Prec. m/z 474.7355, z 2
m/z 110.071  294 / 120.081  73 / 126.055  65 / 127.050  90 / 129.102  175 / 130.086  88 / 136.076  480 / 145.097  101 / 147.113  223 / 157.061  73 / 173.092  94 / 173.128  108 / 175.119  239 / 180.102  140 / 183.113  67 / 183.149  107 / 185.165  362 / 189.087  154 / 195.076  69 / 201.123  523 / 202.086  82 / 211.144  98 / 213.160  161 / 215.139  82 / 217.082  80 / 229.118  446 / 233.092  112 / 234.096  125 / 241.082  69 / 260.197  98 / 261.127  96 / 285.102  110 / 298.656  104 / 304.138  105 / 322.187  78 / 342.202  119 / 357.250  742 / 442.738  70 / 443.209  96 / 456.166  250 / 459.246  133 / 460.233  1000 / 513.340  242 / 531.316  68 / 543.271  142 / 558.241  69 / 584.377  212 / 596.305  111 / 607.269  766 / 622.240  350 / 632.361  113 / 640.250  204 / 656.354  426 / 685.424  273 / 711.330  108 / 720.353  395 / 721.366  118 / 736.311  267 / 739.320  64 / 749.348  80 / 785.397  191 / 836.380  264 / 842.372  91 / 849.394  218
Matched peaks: y1 +R (175.119); y4 +PGM (460.233); y5 +M[+15.9949] (607.269); y5^2 (304.138); y6 +L (720.353); y7 +E (849.394); b2 +VE (229.118); b3 +L (342.202); y4-NH3 (443.209); y5-CH4SO (543.271); y6-CH4SO (656.354); y7-CH4SO (785.397); a2 (201.123); precursor-CH4SO^2 (442.738)
Interpretation: VELM[+15.9949]PGMR
Chance of being right: 99%
Modified residues: oxidation on M4 | Monoisotopic mass: 947.4569 Da | Precursor mass error: -0.4 ppm | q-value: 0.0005 | Protein: Protein flightless-1 homolog (Flii, Q9JJ28) | Organism: Mus musculus | Measured neutral mass: 947.456 Da | Order taken from the database: P5-M7
Probable second peptide in the scan: M[+15.9949]HGGGPSVTAGVPLK [z=3] - y1 (147.113); y2 (260.197); b2 (285.102); y3 (357.250); b5 (456.166); y5 (513.340); y6 (584.377); b7 (640.250); y7 (685.424); b8 (739.320)

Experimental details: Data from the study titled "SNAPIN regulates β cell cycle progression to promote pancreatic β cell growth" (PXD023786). The analysed material came from Mus musculus. Sample conditions: strain: Min6; material: pancreatic beta cell line cells; treatment: anti-Flag pull-down; extract: Flag immunoprecipitation eluate. The proteins were cleaved with trypsin. Instrument = Orbitrap Fusion Lumos; fragmentation = HCD.